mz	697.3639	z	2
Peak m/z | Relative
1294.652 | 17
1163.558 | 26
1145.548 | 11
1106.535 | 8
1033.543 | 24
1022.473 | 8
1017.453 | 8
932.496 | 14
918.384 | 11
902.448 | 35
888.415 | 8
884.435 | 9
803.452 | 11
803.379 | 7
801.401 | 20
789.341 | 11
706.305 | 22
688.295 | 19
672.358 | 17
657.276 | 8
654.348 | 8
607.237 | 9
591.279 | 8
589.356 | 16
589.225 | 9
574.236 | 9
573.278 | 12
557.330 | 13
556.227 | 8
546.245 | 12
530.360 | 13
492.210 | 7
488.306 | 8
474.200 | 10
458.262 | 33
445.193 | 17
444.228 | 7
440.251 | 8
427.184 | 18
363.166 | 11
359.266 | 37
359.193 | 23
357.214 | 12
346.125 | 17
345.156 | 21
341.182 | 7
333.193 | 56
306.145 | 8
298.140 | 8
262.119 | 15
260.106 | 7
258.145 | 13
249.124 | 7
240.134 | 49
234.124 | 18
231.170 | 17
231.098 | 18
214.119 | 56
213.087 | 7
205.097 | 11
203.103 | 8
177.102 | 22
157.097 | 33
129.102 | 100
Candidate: VGGFTEDVTEKVL (confident)
Modifications: none
Formula: C62H100N14O22
Theoretical neutral mass: 1392.7137 Da
Error: -0.3 ppm
Matched intensity: 65%
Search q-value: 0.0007
Organism: Caenorhabditis elegans
Order not fixed by the main ion series: V12-L13
Fragment annotation: 129.102 -> a2, 214.119 -> b3, 240.134 -> int EK-18, 359.266 -> y3, 458.262 -> int VTEK, 157.097 -> b2, 1163.558 -> b11, 1033.543 -> y9, 359.193 -> int TEK, 706.305 -> b7, 177.102 -> int GF-28, 688.295 -> b7-18, 231.098 -> int TE, 1294.652 -> y12, 346.125 -> int TED, 445.193 -> int TEDV, 231.170 -> y2, 589.356 -> y5, 262.119 -> int GGF, 932.496 -> y8, 258.145 -> int EK, 357.214 -> int EKV, 1145.548 -> b11-18, 205.097 -> int GF, 803.452 -> y7, 363.166 -> int GGFT, 1017.453 -> b10-18, 306.145 -> int GFT, 203.103 -> int TE-28, 888.415 -> b9-18, 591.279 -> b6, 488.306 -> y4, 249.124 -> int FT, 341.182 -> int TEK-18, 213.087 -> int TE-18, 444.228 -> b5-18

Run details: Sample source (organism): Caenorhabditis elegans. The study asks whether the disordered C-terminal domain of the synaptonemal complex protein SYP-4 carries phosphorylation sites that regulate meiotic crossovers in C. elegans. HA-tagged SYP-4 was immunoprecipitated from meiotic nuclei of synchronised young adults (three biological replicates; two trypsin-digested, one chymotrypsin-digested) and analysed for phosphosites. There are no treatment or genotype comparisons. enzyme=chymotrypsin.